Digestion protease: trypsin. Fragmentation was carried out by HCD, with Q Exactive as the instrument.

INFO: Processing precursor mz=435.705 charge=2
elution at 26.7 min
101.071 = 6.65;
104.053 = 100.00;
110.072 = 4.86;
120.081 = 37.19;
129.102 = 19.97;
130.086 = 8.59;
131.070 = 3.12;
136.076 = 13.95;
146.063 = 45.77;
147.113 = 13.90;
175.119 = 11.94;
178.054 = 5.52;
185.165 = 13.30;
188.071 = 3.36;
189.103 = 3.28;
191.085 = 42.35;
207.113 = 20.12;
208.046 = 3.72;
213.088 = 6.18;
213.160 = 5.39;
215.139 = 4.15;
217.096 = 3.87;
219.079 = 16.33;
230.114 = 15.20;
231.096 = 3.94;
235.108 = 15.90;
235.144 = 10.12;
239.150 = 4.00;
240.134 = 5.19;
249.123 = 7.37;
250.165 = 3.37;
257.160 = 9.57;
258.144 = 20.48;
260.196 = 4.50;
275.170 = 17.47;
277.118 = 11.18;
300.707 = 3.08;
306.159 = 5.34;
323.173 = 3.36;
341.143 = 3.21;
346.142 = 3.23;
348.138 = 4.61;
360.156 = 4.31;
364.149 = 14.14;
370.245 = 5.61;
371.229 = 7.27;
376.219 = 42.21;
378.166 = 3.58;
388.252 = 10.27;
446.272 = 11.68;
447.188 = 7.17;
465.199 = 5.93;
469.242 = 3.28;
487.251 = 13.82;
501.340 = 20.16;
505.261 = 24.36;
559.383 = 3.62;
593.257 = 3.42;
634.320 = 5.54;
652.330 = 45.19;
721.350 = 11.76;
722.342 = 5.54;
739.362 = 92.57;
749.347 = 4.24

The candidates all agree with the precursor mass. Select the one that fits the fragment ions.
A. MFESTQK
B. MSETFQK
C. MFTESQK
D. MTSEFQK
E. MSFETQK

E, namely MSFETQK. Matching b and y ions: 4 for A, 5 for B, 3 for C, 3 for D and 7 for E.

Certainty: 99%
Fragment assignments:
147.11 y1
275.17 y2
376.22 y3
505.26 y4
652.33 y5
739.36 y6
219.08 b2
129.10 y1-H2O
130.09 y1-NH3
257.16 y2-H2O
258.14 y2-NH3
487.25 y4-H2O
634.32 y5-H2O
721.35 y6-H2O
722.34 y6-NH3
348.14 b3-H2O
191.09 a2
207.11 int. SF-CO
213.09 int. ET-H2O
217.10 int. SF-H2O
230.11 int. TQ
231.10 int. ET
235.11 int. SF
249.12 int. FE-CO
277.12 int. FE
346.14 int. SFE-H2O
360.16 int. FET-H2O
364.15 int. SFE
378.17 int. FET
465.20 int. SFET
101.07 imm Q
104.05 imm M
120.08 imm F